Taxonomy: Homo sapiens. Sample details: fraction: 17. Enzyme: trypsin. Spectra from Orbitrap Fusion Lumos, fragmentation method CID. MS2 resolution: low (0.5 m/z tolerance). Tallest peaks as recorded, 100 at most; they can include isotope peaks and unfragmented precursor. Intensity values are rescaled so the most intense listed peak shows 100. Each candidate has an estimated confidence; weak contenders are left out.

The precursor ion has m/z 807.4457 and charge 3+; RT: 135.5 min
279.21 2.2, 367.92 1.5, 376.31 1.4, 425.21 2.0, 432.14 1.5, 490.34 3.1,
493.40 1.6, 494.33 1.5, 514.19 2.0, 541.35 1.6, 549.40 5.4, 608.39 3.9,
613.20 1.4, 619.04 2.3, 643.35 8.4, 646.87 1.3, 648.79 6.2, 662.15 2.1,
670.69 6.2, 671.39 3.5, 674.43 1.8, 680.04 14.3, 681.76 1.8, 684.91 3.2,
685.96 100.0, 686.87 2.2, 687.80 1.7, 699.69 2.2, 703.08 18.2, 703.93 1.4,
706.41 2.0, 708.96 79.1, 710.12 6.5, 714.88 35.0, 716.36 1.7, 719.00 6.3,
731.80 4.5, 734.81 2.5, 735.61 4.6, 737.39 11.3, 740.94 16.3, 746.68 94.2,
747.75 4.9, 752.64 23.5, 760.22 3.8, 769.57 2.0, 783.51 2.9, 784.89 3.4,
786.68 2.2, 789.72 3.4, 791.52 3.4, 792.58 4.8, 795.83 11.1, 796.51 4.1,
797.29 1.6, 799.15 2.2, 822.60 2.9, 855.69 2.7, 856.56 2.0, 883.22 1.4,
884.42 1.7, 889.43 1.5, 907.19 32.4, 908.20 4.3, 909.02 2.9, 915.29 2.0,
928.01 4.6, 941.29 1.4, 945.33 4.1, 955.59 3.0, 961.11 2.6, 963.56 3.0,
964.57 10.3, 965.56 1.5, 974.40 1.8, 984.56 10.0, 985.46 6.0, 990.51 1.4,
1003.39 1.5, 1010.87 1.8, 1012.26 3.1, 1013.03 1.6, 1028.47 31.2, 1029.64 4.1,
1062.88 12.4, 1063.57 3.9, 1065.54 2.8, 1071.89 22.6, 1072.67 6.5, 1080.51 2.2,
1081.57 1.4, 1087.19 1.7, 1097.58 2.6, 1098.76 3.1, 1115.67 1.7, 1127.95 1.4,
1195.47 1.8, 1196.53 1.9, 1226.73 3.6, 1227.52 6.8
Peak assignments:
ion	m/z
y2 +LF	279.21
y5 +NQS	608.39
y10^2	719.00
b6	984.56
b7 +L	1097.58
b11^2	907.19
b13^2 +NQ	1028.47
b14^2 +S	1071.89
b14-H2O^2	1062.88
b6 iso1	985.46
Putative peptide: [TMT6plex]-LVVEWQLQDDK[TMT6plex]NQSLF - 99%
PTMs: a TMT 6/10/11-plex tag on the N-terminus and a TMT 6/10/11-plex tag on K11 | Calculated monoisotopic mass: 2419.3153 Da | Share of listed intensity explained: 17% | Organism: Homo sapiens | Measured neutral mass: 2419.315 Da | Peptide ends: one end was not made by the enzyme